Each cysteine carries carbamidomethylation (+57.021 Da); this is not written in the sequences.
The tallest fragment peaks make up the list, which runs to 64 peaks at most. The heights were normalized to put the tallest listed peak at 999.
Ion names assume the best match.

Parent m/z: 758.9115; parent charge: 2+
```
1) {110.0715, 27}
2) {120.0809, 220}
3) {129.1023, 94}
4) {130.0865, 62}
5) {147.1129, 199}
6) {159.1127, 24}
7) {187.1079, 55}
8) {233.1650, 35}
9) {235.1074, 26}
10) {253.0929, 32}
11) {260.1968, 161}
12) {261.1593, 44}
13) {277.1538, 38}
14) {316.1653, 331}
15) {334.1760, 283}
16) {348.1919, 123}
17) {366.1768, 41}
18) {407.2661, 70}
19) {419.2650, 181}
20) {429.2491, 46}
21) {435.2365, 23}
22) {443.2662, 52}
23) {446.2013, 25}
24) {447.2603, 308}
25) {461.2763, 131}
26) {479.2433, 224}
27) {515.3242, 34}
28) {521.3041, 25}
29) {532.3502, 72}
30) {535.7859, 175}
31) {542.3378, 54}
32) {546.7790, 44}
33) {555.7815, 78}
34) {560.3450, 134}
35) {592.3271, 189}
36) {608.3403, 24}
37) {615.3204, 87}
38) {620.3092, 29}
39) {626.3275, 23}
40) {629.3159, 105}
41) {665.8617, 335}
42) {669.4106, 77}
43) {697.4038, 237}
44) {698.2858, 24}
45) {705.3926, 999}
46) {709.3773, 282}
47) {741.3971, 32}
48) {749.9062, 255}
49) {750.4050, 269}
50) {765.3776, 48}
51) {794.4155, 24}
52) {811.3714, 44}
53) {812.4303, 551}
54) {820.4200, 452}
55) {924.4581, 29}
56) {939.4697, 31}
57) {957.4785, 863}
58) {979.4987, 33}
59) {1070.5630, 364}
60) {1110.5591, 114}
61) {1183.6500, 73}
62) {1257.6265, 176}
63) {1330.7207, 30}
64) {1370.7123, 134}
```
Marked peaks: 110.0715 imm H | 120.0809 imm F | 129.1023 y1-H2O | 130.0865 y1-NH3 | 147.1129 y1 | 159.1127 a2 | 187.1079 b2 | 233.1650 internal FL-CO | 235.1074 internal SF | 253.0929 internal HD | 260.1968 y2 | 261.1593 internal FL | 316.1653 b3-H2O | 334.1760 b3 | 348.1919 internal SFL | 366.1768 internal LHD | 407.2661 y3 | 419.2650 a4 | 429.2491 b4-H2O | 446.2013 internal PSNF | 447.2603 b4 | 461.2763 internal SFLL | 479.2433 y8++ | 521.3041 y4 | 532.3502 a5 | 535.7859 y9++ | 542.3378 b5-H2O | 546.7790 b10-H2O++ | 555.7815 b10++ | 560.3450 b5 | 592.3271 y10++ | 608.3403 y5 | 620.3092 b11-H2O++ | 629.3159 b11++ | 665.8617 y11++ | 669.4106 a6 | 697.4038 b6 | 705.3926 y6 | 709.3773 y12++ | 749.9062 precursor-H2O++ | 750.4050 precursor-NH3++ | 794.4155 b7-H2O | 812.4303 b7 | 820.4200 y7 | 939.4697 y8-H2O | 957.4785 y8 | 1070.5630 y9 | 1110.5591 b10 | 1183.6500 y10 | 1257.6265 b11 | 1330.7207 y11 | 1370.7123 b12
Peptide call: VSFLLHDPSNFLK (99%)
Mods: none
Elemental formula: C72H109N17O19
Mass error: -0.1 ppm
Explained intensity: 95%
Bonds covered: 12 of 12
Order taken from the database: none

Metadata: The sample: run type: standard. Fragmented using HCD. These are synthetic peptides, not a digest.